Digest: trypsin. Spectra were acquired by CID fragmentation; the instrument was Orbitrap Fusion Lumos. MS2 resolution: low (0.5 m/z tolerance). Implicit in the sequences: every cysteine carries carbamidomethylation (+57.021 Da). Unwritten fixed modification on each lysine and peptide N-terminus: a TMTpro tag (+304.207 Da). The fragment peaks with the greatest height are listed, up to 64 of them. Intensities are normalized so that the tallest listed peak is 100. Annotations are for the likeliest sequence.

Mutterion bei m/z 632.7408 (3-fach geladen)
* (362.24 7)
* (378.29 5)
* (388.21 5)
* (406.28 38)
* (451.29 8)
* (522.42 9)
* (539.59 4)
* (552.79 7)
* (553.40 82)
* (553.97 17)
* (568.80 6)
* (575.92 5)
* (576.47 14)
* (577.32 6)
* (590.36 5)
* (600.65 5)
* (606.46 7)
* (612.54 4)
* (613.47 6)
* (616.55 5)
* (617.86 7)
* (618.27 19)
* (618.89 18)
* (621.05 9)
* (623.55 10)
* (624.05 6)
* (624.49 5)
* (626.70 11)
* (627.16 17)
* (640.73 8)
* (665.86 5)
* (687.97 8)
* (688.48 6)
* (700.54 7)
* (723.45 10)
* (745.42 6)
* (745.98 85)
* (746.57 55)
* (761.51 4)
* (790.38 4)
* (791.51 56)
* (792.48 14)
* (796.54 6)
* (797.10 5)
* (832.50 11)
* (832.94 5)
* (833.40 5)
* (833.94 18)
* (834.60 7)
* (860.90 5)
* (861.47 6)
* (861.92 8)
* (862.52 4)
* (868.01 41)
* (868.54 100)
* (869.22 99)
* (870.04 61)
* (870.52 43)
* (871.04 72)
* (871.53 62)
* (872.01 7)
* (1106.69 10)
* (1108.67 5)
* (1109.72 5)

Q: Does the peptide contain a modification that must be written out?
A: Modifications to report: none.

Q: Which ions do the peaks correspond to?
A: 451.29 = y1 +K, 522.42 = y2 +A, 623.55 = y3 +T, 791.51 = y5 +PA, 612.54 = y6++ +K, 640.73 = y7++ +G, 745.98 = y9++ +PI, 406.28 = b1 +T, 616.55 = b3 +PI, 553.40 = b5++ +GK, 687.97 = b8++ +PAT, 723.45 = b9++ +A, 378.29 = a1, 627.16 = precursor-H2O+++, 792.48 = y5 M+1

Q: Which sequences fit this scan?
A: {"TPIGKPATAK": "98%"}

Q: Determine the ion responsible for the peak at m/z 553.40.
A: Ion: b5++. m/z: 553.40. Corresponds to the first 5 residues (TPIGK), charge 2+.

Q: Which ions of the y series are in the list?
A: y1, y2, y3, y5, y6, y7 and y9.

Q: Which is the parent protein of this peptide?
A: Dihydroxyacetone phosphate acyltransferase (GNPAT, O15228), residues 670 to 679.